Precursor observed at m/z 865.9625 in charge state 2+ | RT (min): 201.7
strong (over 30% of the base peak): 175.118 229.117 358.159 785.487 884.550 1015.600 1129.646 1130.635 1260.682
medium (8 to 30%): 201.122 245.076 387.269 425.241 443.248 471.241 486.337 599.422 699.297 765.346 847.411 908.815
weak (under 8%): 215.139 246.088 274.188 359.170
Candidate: LDEIMNMVGELVLVR, 0.99
Calculated monoisotopic mass: 1729.9107 Da
Precursor error: -0.1 ppm
Share of listed intensity explained: 89%
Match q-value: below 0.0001
Protein: Chemotaxis protein CheA (PA1458, G3XCT6)
Position in protein: 377-391
Protein's organism: Pseudomonas aeruginosa
Neutral mass: 1729.910 Da
Residues the ladder does not order: L1-D2, G9-E10
Fragment annotation:
175.118  y1
274.188  y2
387.269  y3
486.337  y4
599.422  y5
785.487  y7
884.550  y8
1015.600  y9
1129.646  y10
1260.682  y11
229.117  b2
358.159  b3
471.241  b4
699.297  b6-NH3
201.122  a2
443.248  a4
245.076  internal DE
246.088  internal MN
359.170  internal IMN

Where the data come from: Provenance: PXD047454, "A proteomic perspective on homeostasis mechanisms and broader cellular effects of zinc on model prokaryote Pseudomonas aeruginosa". Species sampled: Pseudomonas aeruginosa PAO1. The sample: material: cells; medium: M9 minimal medium; time: 16 h (mid-log phase). enzyme=trypsin. Spectrometer: Q Exactive.